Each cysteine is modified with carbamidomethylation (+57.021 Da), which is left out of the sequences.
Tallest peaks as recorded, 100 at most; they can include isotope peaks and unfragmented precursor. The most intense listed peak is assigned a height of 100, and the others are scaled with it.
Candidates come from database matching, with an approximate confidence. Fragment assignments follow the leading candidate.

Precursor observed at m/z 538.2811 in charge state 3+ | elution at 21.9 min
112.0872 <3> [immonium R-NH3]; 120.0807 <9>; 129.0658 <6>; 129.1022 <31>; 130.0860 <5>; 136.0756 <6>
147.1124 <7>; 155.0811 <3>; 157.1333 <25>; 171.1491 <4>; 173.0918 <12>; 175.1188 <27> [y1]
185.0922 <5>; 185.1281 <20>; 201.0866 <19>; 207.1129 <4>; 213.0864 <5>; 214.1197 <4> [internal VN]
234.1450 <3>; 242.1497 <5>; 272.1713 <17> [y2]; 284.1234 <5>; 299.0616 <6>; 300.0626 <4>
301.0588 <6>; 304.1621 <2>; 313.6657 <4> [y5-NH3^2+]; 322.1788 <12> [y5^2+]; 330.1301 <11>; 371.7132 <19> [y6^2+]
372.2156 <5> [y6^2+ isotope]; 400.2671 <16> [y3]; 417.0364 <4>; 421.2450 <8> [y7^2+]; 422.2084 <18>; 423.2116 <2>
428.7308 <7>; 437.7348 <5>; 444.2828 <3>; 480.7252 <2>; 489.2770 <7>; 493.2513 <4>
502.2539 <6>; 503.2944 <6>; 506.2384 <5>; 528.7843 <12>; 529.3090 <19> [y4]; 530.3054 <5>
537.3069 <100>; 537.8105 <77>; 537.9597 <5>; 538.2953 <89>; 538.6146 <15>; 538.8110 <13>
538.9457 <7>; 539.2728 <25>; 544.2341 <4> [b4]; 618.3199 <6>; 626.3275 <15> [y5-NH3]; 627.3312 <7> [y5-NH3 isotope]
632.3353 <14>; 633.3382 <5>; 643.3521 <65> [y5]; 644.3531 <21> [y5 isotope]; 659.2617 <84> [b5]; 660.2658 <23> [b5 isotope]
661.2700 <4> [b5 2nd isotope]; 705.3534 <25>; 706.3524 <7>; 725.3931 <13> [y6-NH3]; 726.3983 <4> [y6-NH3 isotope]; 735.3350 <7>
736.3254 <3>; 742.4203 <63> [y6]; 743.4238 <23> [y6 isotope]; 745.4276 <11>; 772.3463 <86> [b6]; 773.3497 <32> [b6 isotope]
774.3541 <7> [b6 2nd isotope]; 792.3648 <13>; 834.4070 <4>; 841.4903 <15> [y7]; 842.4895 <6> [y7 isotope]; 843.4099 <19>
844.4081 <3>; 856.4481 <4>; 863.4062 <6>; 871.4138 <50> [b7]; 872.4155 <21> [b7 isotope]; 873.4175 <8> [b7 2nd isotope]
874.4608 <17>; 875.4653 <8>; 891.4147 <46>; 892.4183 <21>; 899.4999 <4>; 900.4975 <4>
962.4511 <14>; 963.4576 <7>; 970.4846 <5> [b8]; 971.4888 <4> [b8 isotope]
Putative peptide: REEEDIVVNEKPR (99%)
Monoisotopic mass: 1611.8216 Da
Explained intensity: 44%
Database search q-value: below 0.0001
Residues whose order the peaks leave open: R1-E4
Likely interfering peptide: LAGESESNLR, 2+, precursor 538.27. Ions: 185.1281 b2, 242.1497 b3, 489.2770 y4, 618.3199 y5, 705.3534 y6, 891.4147 y8, 962.4511 y9

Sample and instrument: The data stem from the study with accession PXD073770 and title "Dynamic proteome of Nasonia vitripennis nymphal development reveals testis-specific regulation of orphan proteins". In terms of species, the sample is from Nasonia vitripennis. Proteolytic enzyme: trypsin. Analysis was carried out on Q Exactive HF.